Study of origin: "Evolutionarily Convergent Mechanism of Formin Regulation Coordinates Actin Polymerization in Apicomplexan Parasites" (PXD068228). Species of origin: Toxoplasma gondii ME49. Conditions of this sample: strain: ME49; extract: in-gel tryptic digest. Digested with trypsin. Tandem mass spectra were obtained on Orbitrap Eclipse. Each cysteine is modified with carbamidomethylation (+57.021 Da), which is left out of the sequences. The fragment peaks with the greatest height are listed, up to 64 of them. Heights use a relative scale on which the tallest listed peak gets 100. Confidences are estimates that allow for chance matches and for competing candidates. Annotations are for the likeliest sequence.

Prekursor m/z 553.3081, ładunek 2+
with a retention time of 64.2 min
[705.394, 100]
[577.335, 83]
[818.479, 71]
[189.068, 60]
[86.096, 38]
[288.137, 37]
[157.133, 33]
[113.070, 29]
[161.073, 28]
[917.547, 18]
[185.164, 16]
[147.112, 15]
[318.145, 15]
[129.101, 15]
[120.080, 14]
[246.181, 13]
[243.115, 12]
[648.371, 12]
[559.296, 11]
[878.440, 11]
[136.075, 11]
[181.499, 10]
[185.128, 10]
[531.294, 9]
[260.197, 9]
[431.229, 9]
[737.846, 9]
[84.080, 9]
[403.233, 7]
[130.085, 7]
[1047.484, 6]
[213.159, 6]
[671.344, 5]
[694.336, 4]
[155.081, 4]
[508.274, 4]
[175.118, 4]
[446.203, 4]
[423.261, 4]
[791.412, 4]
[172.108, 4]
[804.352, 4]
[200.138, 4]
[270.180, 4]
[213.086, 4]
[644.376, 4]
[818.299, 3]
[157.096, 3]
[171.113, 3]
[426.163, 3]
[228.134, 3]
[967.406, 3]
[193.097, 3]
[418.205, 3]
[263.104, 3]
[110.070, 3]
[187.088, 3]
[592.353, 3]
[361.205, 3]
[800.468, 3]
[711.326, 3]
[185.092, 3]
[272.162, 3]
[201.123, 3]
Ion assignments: [(147.112, "y1"), (260.197, "y2"), (423.261, "y3"), (577.335, "y5"), (648.371, "y6"), (705.394, "y7"), (818.479, "y8"), (917.547, "y9"), (189.068, "b2"), (288.137, "b3"), (129.101, "y1-18"), (130.085, "y1-17"), (161.073, "a2"), (155.081, "PG internal"), (171.113, "LG internal"), (185.164, "VL-28 internal"), (213.159, "VL internal"), (270.180, "VLG internal"), (318.145, "PGY internal"), (431.229, "PGYL internal"), (84.080, "immonium K-17"), (86.096, "immonium L/I"), (136.075, "immonium Y")]
Best match: GMVLGAPGYLK
Confidence: almost certain, 99%
Mods: none
Formula: C51H84N12O13S
Monoisotopic mass: 1104.6002 Da
Share of listed intensity explained: 68%
Bond coverage: 8 of 10
From protein: Elongation factor Tu (TGME49_262380, A0A125YJ84)
Residues: 446-456
Neutral mass: 1104.602 Da
Order not shown by the fragments: G1-M2, P7-G8